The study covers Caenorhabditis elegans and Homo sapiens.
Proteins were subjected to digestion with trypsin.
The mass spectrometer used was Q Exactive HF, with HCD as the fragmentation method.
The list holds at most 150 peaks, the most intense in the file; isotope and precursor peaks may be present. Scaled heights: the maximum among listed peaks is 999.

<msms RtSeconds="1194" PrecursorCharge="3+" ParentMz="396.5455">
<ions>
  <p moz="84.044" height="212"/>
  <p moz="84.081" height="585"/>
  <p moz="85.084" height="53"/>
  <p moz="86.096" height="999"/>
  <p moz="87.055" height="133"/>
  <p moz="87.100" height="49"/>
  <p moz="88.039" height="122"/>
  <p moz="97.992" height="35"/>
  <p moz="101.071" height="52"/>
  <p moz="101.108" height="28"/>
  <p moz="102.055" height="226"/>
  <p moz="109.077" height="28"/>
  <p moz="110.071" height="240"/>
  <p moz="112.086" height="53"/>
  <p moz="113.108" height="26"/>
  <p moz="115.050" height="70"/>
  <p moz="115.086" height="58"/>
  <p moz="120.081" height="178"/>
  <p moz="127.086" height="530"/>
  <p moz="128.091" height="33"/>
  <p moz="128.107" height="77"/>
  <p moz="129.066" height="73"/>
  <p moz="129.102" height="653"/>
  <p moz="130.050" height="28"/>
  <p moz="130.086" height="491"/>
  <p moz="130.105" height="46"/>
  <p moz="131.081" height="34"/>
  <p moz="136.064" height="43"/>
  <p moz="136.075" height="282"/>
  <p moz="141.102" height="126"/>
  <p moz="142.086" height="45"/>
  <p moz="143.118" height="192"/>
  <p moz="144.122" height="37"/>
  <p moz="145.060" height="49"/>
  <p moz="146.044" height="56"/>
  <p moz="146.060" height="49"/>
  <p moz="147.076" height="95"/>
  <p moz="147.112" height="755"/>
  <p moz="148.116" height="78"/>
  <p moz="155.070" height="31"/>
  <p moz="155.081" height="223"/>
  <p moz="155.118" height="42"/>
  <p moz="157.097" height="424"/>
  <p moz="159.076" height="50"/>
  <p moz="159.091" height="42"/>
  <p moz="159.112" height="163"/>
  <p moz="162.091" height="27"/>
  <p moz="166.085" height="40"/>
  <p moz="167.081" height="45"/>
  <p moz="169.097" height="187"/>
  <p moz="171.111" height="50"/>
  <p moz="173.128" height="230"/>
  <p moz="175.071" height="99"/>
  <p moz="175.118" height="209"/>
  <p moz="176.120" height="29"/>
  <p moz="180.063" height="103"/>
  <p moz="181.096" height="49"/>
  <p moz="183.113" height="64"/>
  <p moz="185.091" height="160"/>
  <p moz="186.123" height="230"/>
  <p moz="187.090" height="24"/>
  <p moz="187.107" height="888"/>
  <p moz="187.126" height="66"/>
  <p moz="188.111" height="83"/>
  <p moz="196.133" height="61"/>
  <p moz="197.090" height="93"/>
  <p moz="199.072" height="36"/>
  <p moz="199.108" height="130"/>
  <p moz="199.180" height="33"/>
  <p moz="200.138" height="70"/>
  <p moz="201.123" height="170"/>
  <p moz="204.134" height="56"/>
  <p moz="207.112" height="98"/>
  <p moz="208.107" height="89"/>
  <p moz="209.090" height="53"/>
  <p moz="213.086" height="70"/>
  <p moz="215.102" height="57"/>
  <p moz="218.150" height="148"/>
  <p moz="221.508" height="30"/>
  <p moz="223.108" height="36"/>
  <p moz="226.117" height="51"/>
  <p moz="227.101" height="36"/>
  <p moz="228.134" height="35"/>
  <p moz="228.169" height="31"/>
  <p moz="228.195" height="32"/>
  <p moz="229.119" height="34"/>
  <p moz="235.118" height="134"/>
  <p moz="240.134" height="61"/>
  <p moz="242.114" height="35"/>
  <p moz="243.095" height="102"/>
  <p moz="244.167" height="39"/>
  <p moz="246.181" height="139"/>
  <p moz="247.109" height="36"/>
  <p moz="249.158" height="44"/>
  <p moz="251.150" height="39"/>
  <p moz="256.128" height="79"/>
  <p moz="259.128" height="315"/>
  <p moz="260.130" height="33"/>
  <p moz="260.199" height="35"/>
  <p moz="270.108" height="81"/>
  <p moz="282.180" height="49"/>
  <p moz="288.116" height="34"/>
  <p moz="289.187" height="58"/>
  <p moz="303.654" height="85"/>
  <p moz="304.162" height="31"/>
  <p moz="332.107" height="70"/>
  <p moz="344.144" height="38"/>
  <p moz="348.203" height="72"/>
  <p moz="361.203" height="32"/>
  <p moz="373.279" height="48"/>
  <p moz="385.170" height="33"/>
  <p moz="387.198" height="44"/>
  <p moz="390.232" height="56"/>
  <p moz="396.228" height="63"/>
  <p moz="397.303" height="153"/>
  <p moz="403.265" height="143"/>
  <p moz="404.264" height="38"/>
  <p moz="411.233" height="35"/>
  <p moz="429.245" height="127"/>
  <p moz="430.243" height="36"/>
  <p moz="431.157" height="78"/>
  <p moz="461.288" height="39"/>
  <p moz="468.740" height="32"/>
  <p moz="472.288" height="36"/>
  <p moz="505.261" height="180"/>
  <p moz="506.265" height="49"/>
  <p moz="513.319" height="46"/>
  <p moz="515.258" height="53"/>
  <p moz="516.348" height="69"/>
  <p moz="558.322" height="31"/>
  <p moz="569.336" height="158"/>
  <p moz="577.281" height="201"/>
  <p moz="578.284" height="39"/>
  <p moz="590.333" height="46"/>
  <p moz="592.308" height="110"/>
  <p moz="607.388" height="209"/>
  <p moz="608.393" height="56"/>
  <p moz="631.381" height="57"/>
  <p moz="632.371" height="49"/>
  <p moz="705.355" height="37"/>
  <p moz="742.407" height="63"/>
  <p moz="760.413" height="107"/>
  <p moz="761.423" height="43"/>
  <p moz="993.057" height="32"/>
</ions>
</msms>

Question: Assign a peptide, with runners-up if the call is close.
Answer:
  GPSSVEDIK[Carbamidomethyl]AK (probable)

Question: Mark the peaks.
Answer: 147.112 = y1, 218.150 = y2, 403.265 = y3, 516.348 = y4, 631.381 = y5, 760.413 = y6, 430.243 = y7++, 155.081 = b2, 242.114 = b3, 129.102 = y1-H2O, 130.086 = y1-NH3, 200.138 = y2-H2O, 201.123 = y2-NH3, 742.407 = y6-H2O, 127.086 = a2, 344.144 = int. VED, 84.044 = imm E-H2O, 84.081 = imm K-NH3, 86.096 = imm L/I, 88.039 = imm D, 101.108 = imm K, 102.055 = imm E, 85.084 = imm K-NH3 isotope, 87.100 = imm L/I isotope, 128.091 = a2 isotope, 130.105 = y1-H2O isotope, 148.116 = y1 isotope, 761.423 = y6 isotope

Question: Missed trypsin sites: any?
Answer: It has none.

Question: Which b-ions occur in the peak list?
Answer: b2 and b3.

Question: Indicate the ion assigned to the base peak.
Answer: m/z 86.096: imm L/I, the immonium ion of leucine or isoleucine.